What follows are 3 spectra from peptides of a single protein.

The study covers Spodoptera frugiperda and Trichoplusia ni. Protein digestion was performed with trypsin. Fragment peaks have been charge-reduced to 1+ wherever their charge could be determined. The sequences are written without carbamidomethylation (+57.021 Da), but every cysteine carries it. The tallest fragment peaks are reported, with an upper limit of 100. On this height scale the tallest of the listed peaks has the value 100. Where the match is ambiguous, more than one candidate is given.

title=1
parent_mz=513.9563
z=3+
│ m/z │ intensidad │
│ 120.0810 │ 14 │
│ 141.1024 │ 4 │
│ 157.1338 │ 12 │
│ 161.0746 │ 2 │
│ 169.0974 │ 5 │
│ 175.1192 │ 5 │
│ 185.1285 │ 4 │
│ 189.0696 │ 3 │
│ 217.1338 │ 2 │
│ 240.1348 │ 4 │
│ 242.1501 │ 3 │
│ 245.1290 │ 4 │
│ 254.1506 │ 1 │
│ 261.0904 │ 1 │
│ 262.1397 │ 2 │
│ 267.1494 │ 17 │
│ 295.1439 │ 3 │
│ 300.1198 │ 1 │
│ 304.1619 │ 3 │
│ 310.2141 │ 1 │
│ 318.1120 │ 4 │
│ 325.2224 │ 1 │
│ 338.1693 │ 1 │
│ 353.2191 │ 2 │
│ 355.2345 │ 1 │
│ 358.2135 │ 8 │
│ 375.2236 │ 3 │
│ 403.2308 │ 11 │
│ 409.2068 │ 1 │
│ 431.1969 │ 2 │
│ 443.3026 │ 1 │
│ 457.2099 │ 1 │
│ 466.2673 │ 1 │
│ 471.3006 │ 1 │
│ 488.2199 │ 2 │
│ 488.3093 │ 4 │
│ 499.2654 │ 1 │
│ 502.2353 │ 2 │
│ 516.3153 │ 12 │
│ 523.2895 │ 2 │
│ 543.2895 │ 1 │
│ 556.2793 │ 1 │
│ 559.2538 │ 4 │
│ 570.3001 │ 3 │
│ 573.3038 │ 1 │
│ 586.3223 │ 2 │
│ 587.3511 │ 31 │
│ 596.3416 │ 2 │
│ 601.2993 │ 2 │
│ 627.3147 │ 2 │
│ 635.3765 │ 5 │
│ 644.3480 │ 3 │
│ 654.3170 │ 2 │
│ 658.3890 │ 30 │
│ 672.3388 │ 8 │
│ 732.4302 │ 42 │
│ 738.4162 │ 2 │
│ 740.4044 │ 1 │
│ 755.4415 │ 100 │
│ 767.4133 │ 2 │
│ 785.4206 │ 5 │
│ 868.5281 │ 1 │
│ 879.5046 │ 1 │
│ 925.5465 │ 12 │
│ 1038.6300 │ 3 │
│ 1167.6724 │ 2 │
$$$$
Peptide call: ALGMELGLPAALVER
Conf.: firm
Peak identities:
141.1024	internal PA-CO
157.1338	a2
161.0746	internal GM-CO
169.0974	internal PA
175.1192	y1
185.1285	b2
189.0696	internal GM
240.1348	internal PAA
242.1501	b3
261.0904	internal ME
304.1619	y2
318.1120	internal GME
353.2191	internal LPAA
355.2345	internal AALV
403.2308	y3
431.1969	internal LGME
502.2353	b5
516.3153	y4
587.3511	y5
644.3480	a7
658.3890	y6
672.3388	b7
738.4162	y7-NH3
755.4415	y7
767.4133	b8-H2O
785.4206	b8
868.5281	y8
925.5465	y9
1038.6300	y10
1167.6724	y11

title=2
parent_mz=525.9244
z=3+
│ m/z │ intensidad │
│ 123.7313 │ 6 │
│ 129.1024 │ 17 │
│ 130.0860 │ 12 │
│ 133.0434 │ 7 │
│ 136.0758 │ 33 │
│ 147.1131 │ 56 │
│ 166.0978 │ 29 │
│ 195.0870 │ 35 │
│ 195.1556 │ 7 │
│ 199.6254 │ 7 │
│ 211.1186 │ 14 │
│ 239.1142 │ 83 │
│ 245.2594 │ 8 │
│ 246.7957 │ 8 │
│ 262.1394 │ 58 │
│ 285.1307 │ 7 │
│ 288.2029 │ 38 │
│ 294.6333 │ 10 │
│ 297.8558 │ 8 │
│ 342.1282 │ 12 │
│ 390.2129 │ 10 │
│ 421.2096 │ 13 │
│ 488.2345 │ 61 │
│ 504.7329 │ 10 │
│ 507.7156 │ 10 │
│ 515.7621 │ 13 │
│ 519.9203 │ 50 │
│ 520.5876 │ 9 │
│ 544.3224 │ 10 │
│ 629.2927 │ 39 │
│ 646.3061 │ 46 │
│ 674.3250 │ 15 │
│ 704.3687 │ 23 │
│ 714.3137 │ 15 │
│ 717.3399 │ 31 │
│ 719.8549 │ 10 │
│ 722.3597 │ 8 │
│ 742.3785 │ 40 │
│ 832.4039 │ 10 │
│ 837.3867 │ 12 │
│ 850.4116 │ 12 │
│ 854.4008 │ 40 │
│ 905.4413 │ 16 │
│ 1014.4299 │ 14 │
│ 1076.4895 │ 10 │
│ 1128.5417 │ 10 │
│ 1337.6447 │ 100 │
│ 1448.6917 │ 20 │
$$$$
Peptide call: HTPLLCHASAPEDK
Conf.: firm
Peak identities:
129.1024	y1-H2O
130.0860	y1-NH3
133.0434	Imm-C(cam)
147.1131	y1
211.1186	a2
239.1142	b2
262.1394	y2
342.1282	internal PED
421.2096	b7-H2O 2+
488.2345	y4
507.7156	y9 2+
519.9203	p-H2O 3+
544.3224	b5-H2O
646.3061	y6
717.3399	y7
719.8549	y13 2+
722.3597	b6
837.3867	y8-NH3
854.4008	y8
1014.4299	y9
1337.6447	y12

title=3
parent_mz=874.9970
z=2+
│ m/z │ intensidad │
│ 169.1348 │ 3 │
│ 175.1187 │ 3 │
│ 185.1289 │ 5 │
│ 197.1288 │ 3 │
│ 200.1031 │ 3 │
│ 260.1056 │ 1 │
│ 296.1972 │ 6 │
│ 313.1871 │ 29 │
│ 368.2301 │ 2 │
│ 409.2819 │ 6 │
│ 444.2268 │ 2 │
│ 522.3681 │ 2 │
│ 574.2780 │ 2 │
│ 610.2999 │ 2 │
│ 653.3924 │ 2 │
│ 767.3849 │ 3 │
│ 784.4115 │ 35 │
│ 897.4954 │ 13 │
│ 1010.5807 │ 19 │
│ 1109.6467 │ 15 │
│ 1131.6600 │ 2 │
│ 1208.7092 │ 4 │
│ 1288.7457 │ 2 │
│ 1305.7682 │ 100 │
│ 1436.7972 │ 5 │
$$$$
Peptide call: IAQMPVVLIPIHFDR
Conf.: firm
Peak identities:
169.1348	internal PV-CO
175.1187	y1
185.1289	b2
197.1288	internal PV
200.1031	internal AQ
260.1056	internal QM
296.1972	internal PVV
313.1871	b3
409.2819	internal PVVL
444.2268	b4
522.3681	internal PVVLI
574.2780	y4
610.2999	internal PIHFD
653.3924	y11 2+
767.3849	y6-NH3
784.4115	y6
897.4954	y7
1010.5807	y8
1109.6467	y9
1208.7092	y10
1288.7457	y11-NH3
1305.7682	y11
1436.7972	y12

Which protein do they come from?
GMP synthase (glutamine-hydrolyzing) (LOC113499351, A0A7E5W4L0, Trichoplusia ni).

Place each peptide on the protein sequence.
HTPLLCHASAPEDK (332-345), ALGMELGLPAALVER (430-444), IAQMPVVLIPIHFDR (618-632).

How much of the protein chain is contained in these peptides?
The sequence coverage is 44 of 704 residues, equal to 6%.